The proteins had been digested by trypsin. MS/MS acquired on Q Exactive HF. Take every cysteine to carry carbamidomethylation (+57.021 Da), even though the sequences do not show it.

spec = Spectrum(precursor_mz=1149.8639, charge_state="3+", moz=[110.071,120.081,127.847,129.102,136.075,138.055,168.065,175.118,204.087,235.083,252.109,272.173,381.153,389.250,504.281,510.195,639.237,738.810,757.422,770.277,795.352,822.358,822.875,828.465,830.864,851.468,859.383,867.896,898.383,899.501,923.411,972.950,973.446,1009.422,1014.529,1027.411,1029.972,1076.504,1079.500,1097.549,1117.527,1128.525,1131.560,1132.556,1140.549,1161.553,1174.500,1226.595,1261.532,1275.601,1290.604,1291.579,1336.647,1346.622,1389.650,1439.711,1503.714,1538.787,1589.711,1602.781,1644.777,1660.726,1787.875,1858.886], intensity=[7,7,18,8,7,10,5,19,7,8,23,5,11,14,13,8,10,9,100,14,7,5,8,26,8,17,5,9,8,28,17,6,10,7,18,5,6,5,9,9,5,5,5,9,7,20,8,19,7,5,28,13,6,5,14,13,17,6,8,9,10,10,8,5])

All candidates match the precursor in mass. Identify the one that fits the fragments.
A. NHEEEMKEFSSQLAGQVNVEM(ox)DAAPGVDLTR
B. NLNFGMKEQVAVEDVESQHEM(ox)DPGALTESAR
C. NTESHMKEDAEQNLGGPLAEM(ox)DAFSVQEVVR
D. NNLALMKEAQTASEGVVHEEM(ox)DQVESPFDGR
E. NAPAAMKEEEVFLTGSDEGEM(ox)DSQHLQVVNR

Answer: A (NHEEEMKEFSSQLAGQVNVEM(ox)DAAPGVDLTR). Matched b and y ions: 34 for A, 3 for B, 2 for C, 2 for D and 1 for E.

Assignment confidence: 99%
Matched peaks: {"110.07": "imm H", "120.08": "imm F", "175.12": "y1", "235.08": "b2-NH3", "252.11": "b2", "381.15": "b3", "389.25": "y3", "504.28": "y4", "510.20": "b4", "639.24": "b5", "738.81": "b12 2+", "757.42": "y7", "770.28": "b6", "795.35": "b13 2+", "822.36": "b14-NH3 2+", "828.47": "y8", "830.86": "b14 2+", "859.38": "b15 2+", "898.38": "b7", "899.50": "y9", "923.41": "b16 2+", "972.95": "b17 2+", "973.45": "b17 2+ iso1", "1009.42": "b8-H2O", "1014.53": "y10", "1027.41": "b8", "1029.97": "b18 2+", "1079.50": "b19 2+", "1161.55": "y11", "1174.50": "b9", "1261.53": "b10", "1275.60": "y24 2+", "1290.60": "y12", "1389.65": "y13", "1439.71": "y14-CH4SO", "1503.71": "y14", "1538.79": "y15-CH4SO", "1589.71": "b13", "1602.78": "y15", "1660.73": "b14", "1787.88": "y17", "1858.89": "y18"}